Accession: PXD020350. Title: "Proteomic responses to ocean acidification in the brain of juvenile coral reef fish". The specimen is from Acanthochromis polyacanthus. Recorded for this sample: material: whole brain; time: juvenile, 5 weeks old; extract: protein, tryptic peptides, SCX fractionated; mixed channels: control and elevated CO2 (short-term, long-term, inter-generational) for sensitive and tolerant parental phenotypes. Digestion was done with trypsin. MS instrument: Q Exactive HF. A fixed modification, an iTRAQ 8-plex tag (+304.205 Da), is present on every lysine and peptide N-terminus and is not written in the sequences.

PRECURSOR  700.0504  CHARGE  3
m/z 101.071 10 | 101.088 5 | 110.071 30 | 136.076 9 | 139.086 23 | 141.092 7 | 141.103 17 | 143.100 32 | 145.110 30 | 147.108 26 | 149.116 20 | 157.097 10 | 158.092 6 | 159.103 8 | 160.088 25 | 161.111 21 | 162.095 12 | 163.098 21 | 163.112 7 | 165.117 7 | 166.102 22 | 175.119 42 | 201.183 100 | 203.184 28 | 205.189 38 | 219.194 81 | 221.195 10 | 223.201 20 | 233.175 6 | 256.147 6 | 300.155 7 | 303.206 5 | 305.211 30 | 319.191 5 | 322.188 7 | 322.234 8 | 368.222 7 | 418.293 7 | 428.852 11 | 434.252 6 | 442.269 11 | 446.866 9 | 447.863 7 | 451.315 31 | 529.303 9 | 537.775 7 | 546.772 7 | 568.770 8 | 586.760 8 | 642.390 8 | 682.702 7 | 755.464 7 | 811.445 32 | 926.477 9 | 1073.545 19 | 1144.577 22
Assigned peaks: y1 = 175.12, y6 = 811.45, y7 = 926.48, y8 = 1073.55, y9 = 1144.58, b1 = 442.27, b2 = 529.30, b3 = 642.39, b4 = 755.46, y1-NH3 = 158.09, b2-H2O²⁺ = 256.15, imm(Q) = 101.07, imm(H) = 110.07, cleaved tag = 305.21
Rank 1: HSLLAQAFDFQTFLR
Posterior probability: 0.99
Error: -1.0 ppm
Intensity explained: 25%
Cleavages seen: 9 of 14
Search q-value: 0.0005
Order taken from the database: A5-Q6, F10-L14